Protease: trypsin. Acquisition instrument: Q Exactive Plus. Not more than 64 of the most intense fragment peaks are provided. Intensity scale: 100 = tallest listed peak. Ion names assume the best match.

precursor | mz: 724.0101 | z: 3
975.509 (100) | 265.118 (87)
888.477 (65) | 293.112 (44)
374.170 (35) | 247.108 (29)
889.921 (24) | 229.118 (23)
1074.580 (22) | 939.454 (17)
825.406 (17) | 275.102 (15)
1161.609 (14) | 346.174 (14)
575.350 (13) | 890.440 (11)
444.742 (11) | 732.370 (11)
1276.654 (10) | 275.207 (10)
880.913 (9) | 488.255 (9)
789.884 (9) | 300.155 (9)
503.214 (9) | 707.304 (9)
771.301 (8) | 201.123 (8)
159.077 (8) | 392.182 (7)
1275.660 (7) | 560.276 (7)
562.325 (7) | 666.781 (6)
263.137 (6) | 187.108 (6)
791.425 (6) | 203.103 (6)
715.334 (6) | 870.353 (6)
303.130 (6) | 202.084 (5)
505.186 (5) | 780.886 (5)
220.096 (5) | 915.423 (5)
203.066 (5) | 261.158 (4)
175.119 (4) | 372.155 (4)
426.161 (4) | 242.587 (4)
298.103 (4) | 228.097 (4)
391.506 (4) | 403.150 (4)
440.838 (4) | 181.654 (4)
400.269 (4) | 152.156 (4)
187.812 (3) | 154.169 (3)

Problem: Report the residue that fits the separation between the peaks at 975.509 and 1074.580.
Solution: A residue mass of 99.068, that of valine (V), matches the observed gap of 99.071.

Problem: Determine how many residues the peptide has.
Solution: 20 residues long.

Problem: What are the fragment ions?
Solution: int SV (187.108), int VE-28 (201.123), int NS (202.084), int DS (203.066), int VE (229.118), int YV (263.137), a2 (265.118), b2-18 (275.102), y2 (275.207), b2 (293.112), int VEA (300.155), int STN (303.130), b3-18 (374.170), b3 (392.182), y8(2+) (444.742), y9(2+) (488.255), b4-18 (503.214), y5 (575.350), y14(2+) (732.370), y15(2+) (789.884), y7 (791.425), y16(2+) (825.406), y17-18(2+) (880.913), y8 (888.477), y17(2+) (889.921), y18(2+) (939.454), y9 (975.509), y10 (1074.580), y11 (1161.609), y12 (1275.660), y12 13C (1276.654)

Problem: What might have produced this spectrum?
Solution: EYVEADSTNSVSPTDNSVKK 0.99

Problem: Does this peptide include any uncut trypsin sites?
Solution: No cut occurred after K19, so the count is 1.

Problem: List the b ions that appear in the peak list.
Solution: b2 and b3.

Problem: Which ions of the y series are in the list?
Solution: y2, y5, y7, y8, y9, y10, y11, y12, y14, y15, y16, y17 and y18.

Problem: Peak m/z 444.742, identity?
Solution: That peak, m/z 444.742, is y8(2+): the last 8 residues (PTDNSVKK), charge 2+.